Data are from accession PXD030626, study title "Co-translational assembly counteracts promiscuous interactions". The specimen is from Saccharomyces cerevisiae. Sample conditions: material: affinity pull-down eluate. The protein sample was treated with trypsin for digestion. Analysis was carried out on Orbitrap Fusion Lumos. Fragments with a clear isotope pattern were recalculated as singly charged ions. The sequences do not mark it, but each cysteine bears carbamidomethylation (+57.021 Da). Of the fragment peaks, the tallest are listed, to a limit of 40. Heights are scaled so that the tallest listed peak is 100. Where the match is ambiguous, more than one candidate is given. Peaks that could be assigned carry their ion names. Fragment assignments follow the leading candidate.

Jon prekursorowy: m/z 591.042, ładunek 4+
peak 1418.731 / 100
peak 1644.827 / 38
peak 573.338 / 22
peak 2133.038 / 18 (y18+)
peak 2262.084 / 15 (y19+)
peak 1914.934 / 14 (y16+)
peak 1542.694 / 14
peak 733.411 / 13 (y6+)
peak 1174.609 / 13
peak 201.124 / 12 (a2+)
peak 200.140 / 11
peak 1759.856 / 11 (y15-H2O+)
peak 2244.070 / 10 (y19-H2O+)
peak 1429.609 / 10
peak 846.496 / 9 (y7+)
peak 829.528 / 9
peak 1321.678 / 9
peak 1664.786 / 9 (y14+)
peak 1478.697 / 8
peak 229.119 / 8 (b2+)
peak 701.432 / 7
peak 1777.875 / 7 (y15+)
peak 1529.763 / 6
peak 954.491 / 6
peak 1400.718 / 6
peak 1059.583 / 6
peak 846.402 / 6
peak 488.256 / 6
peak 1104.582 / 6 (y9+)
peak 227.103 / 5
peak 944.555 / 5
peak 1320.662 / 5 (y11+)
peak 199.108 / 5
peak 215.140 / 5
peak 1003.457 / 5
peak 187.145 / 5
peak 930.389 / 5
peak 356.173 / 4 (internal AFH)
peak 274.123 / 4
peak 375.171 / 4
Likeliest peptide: VEAFHINETTDEEISKELEK
Posterior probability: 90%
Formula: C102H161N25O39; Calculated mass: 2360.1384 Da; Backbone bonds with an ion: 9 of 19; Protein's organism: Saccharomyces cerevisiae